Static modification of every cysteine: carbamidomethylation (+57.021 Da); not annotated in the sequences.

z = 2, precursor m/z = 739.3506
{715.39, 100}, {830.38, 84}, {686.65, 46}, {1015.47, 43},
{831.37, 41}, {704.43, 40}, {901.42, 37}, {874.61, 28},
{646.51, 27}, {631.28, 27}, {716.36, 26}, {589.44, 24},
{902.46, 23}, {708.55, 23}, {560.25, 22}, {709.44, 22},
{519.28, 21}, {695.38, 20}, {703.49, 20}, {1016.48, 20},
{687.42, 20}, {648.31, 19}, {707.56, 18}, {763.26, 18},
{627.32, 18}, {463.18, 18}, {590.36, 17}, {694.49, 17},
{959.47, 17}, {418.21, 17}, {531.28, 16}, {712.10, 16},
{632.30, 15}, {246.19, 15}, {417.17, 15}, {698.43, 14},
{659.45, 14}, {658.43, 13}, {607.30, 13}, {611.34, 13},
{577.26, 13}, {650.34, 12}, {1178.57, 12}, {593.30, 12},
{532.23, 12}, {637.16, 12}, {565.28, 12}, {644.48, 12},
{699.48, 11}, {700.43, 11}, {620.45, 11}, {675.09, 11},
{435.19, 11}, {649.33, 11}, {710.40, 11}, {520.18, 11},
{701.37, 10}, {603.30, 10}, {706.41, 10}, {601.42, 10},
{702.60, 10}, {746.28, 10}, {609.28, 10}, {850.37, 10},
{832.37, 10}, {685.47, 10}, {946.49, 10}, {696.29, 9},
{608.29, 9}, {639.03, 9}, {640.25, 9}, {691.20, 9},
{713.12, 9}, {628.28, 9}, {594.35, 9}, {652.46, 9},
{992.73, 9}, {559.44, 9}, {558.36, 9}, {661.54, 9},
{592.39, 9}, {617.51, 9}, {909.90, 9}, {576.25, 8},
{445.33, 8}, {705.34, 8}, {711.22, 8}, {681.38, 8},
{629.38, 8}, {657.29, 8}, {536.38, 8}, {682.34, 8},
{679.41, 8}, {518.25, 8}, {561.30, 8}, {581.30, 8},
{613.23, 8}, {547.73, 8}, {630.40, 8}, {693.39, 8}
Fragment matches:
246.19: y2
418.21: y4
435.19: a4
463.18: b4
519.28: y5
560.25: b5-NH3
561.30: b5-NH3 iso1
577.26: b5
631.28: b6-NH3
648.31: b6
715.39: y7
716.36: y7 iso1
746.28: b7-NH3
763.26: b7
830.38: y8
831.37: y8 iso1
901.42: y9
902.46: y9 iso1
959.47: b9
1015.47: y10
1016.48: y10 iso1
1178.57: y11
Candidate: GELYNADPVTGDAR
P(correct): 0.99
Molecular formula: C62H96N18O24; Mass error: +1.5 ppm; Explained intensity: 38%; Cleavages seen: 8 of 13; Order taken from the database: G1-L3, P8-V9, G11-D12, A13-R14

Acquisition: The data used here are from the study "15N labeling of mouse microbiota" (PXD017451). Stool protein extracted with SDS/urea buffer; day 0 light sample spiked 1:1 into each 15N-labelled sample; in-solution trypsin digestion; LC-MS/MS on LTQ Orbitrap Elite. Experimental condition: organism: Mus musculus gut microbiota; material: stool; treatment: 15N-labelled diet; mixture: labelled sample plus unlabelled day 0 reference. Proteins were cut into peptides with trypsin. Tandem mass spectra were obtained on LTQ Orbitrap Elite by means of CID fragmentation. Fragment tolerance: 0.5 m/z.